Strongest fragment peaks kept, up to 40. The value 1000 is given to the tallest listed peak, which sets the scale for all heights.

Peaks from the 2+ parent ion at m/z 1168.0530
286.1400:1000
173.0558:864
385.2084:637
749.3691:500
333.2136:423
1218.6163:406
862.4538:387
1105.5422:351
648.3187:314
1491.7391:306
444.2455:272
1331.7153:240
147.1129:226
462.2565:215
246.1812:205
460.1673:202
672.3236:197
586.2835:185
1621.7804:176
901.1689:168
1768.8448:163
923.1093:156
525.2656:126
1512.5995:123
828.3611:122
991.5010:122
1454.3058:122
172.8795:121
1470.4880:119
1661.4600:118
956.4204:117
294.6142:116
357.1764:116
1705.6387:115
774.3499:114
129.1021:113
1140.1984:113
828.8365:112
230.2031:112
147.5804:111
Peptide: [+43.0058]-EIVNSEEC[+57.0215]IINEITGEESVK 0.99
Mods: carbamylation on the N-terminus and carbamidomethylation on C8; Calculated mass: 2334.0897 Da; Cleavages seen: 16 of 19; Source protein: Pre-mRNA-splicing factor SLU7 (SLU7, O95391); Residues: 462-481; Species: Homo sapiens; Measured neutral mass: 2334.091 Da; Residues the ladder does not order: N4-S5, G15-E16
Ions assigned:
286.1400:1000 (b2)
173.0558:864 (b1)
385.2084:637 (b3)
749.3691:500 (y7)
333.2136:423 (y3)
1218.6163:406 (y11)
862.4538:387 (y8)
1105.5422:351 (y10)
648.3187:314 (y6)
1491.7391:306 (y13)
444.2455:272 (y4-H2O)
1331.7153:240 (y12)
147.1129:226 (y1)
462.2565:215 (y4)
246.1812:205 (y2)
460.1673:202 (internal NSEE)
672.3236:197 (unknown)
586.2835:185 (b5)
1621.7804:176 (unknown)
901.1689:168 (unknown)
1768.8448:163 (unknown)
923.1093:156 (unknown)
525.2656:126 (unknown)
1512.5995:123 (unknown)
828.3611:122 (unknown)
991.5010:122 (y9)
1454.3058:122 (unknown)
172.8795:121 (unknown)
1470.4880:119 (unknown)
1661.4600:118 (unknown)
956.4204:117 (unknown)
294.6142:116 (unknown)
357.1764:116 (internal INE)
1705.6387:115 (unknown)
774.3499:114 (unknown)
129.1021:113 (y1-H2O)
1140.1984:113 (unknown)
828.8365:112 (unknown)
230.2031:112 (unknown)
147.5804:111 (unknown)

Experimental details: Source organism: Homo sapiens. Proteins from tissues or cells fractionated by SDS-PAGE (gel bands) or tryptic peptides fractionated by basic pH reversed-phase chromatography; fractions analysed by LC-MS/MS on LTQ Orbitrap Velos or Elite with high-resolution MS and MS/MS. The sample: clinical group: histologically normal; time: adult; material: CD4+ T cells; extract: basic reversed-phase peptide fractionation; method: basic reversed-phase fractionation, LTQ Orbitrap Elite; fraction: 22. Digest: trypsin. Fragmentation: HCD.